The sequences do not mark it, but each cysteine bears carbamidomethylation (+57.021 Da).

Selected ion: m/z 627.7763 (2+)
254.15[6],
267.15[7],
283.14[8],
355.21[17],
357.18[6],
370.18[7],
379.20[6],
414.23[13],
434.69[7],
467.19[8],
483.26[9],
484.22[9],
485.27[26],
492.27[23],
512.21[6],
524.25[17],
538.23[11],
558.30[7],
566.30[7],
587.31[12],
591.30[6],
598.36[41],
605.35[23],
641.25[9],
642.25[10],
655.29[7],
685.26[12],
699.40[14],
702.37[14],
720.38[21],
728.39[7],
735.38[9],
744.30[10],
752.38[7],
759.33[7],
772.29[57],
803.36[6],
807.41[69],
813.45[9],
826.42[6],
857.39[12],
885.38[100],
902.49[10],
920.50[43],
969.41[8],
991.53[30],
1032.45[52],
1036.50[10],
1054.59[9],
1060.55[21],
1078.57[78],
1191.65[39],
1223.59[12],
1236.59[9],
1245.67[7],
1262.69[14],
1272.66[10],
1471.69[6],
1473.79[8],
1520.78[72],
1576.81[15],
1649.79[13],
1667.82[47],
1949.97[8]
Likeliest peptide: TEHGSEMLFFG (confidence 99%)
Mods: none
Elemental formula: C56H79N13O18S
Error: -0.5 ppm
Intensity explained: 23%
Bond coverage: 5 of 10
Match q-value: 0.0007
Protein match: Apolipoprotein B-100 (APOB, P04114)
Protein positions: 2837-2847
Taxon: Homo sapiens
Stretches of unproven order: T1-S5, F10-G11
Fragment annotation: 885.38 b8, 772.29 b7, 1032.45 b9, 857.39 a8, 744.30 a7, 484.22 a5, 483.26 y4, 641.25 b6, 370.18 y3, 512.21 b5

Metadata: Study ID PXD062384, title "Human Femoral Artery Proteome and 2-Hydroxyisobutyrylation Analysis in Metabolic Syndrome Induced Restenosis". Sample organism: Homo sapiens. The peptides come from proteins digested with trypsin. Recorded on timsTOF Pro. Fragment m/z values are singly charged equivalents where a charge could be assigned, and as recorded otherwise.